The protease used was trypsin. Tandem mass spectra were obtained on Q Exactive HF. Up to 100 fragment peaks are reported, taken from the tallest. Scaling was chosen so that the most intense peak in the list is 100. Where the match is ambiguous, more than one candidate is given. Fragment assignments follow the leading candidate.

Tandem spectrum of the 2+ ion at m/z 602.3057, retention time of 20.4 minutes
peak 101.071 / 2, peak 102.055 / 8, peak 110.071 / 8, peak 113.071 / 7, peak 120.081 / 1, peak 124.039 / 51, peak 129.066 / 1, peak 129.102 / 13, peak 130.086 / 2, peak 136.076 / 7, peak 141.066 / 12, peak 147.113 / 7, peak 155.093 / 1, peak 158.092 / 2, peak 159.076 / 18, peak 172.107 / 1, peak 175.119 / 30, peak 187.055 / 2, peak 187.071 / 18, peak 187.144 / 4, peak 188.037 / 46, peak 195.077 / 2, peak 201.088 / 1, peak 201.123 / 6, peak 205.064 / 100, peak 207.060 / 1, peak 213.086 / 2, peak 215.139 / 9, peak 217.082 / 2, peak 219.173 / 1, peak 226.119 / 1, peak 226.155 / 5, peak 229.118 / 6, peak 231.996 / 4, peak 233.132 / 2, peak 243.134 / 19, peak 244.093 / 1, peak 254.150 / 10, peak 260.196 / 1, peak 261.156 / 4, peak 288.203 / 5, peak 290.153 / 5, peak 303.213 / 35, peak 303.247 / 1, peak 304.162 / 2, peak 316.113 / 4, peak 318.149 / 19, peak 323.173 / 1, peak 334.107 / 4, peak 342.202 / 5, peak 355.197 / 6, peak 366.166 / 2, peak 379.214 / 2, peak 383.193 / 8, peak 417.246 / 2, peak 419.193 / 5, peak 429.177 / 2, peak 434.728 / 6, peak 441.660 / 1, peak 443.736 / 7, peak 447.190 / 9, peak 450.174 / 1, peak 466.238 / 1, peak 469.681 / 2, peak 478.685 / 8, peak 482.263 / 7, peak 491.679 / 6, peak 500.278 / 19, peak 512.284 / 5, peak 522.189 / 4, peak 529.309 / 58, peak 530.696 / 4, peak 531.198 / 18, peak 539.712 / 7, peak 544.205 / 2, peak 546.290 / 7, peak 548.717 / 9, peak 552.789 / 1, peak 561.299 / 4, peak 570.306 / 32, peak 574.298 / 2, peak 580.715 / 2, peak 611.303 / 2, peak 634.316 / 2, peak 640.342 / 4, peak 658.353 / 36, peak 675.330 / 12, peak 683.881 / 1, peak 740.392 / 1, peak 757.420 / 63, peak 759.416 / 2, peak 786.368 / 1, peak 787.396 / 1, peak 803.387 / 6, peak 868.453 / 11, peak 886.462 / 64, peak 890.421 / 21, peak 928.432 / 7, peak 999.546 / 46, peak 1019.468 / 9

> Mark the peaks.
175.119 is y1 +R | 303.213 is y2 +K | 529.309 is y4 +PE | 658.353 is y5 +E | 757.420 is y6 +V | 379.214 is y6++ | 886.462 is y7 +E | 443.736 is y7++ | 999.546 is y8 +I | 500.278 is y8++ | 205.064 is b2 +GM(+15.99) | 318.149 is b3 +I | 447.190 is b4 +E | 158.092 is y1-NH3 | 512.284 is y4-NH3 | 640.342 is y5-H2O | 740.392 is y6-NH3 | 868.453 is y7-H2O | 434.728 is y7-H2O++ | 141.066 is b2-CH4SO | 187.055 is b2-H2O | 254.150 is b3-CH4SO | 383.193 is b4-CH4SO | 429.177 is b4-H2O | 482.263 is b5-CH4SO | 611.303 is b6-CH4SO | 290.153 is a3 | 419.193 is a4 | 570.306 is precursor-CH4SO++ | 201.123 is internal-EV-CO | 215.139 is internal-IE-CO | 229.118 is internal-EV | 243.134 is internal-IE | 342.202 is internal-IEV | 355.197 is internal-PEK | 102.055 is imm E

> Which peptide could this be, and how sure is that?
GM(+15.99)IEVEPEKR
Estimated confidence: very high

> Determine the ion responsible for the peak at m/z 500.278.
The peak at m/z 500.278 comes from y8++, that is, the last 8 residues (IEVEPEKR), charge 2+.

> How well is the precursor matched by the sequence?
Compared with the calculated m/z (602.3055), the error amounts to +0.3 ppm.